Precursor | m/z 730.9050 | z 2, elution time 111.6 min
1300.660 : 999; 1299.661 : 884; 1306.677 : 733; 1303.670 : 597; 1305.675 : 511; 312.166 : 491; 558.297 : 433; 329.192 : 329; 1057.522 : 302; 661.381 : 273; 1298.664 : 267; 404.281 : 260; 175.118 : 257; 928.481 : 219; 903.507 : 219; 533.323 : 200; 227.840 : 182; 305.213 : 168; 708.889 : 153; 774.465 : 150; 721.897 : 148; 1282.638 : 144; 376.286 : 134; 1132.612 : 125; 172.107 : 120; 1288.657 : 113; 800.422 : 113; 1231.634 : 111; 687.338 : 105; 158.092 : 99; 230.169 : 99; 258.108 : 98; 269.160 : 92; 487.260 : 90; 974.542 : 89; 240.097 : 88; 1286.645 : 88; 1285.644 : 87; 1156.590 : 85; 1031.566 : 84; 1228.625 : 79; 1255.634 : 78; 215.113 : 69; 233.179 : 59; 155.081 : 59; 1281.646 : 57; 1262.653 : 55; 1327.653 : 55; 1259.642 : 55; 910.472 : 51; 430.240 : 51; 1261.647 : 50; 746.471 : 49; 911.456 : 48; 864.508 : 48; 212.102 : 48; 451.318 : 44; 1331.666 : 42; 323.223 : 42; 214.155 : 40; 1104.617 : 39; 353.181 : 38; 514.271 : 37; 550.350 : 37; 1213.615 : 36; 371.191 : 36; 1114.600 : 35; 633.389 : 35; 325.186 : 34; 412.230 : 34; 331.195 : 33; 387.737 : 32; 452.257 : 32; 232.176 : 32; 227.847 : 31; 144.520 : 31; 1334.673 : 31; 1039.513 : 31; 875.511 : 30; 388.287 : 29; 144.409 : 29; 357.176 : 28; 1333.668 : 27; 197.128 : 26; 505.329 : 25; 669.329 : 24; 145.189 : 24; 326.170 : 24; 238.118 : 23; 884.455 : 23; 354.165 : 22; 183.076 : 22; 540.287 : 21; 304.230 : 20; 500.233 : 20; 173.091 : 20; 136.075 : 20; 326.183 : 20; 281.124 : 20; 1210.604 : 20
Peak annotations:
158.092 → y1-NH3
175.118 → y1
215.113 → y2-NH3
240.097 → internal EAG-H2O
258.108 → internal EAG
305.213 → whole tag
312.166 → y3-NH3
329.192 → y3
353.181 → internal EQI-H2O
371.191 → internal EQI
376.286 → a1
404.281 → b1
412.230 → y4-H2O
430.240 → y4
487.260 → y5
500.233 → internal EQIE
505.329 → a2
533.323 → b2
540.287 → y6-H2O
558.297 → y6
633.389 → a3
661.381 → b3
669.329 → y7-H2O
687.338 → y7
721.897 → prec-H2O^2+
746.471 → a4
774.465 → b4
800.422 → y8
875.511 → a5
903.507 → b5
910.472 → y9-H2O
911.456 → y9-NH3
928.481 → y9
974.542 → b6
1031.566 → b7
1039.513 → y10-H2O
1057.522 → y10
1104.617 → a8
1114.600 → b8-H2O
1132.612 → b8
Proposed sequence: [TMTpro]-VEQIEAGTPGR
P(correct): 0.99
Competing matches: none close
Formula: C56[13C]7H106N16[15N]2O21; Theoretical neutral mass: 1459.7955 Da; Bond coverage: 9 of 10; Precursor neutral mass: 1459.795 Da

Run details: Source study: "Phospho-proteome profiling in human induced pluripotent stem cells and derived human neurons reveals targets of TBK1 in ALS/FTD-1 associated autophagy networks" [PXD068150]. Sample origin: Homo sapiens. Proteolytic enzyme: trypsin. Spectra were acquired by HCD fragmentation.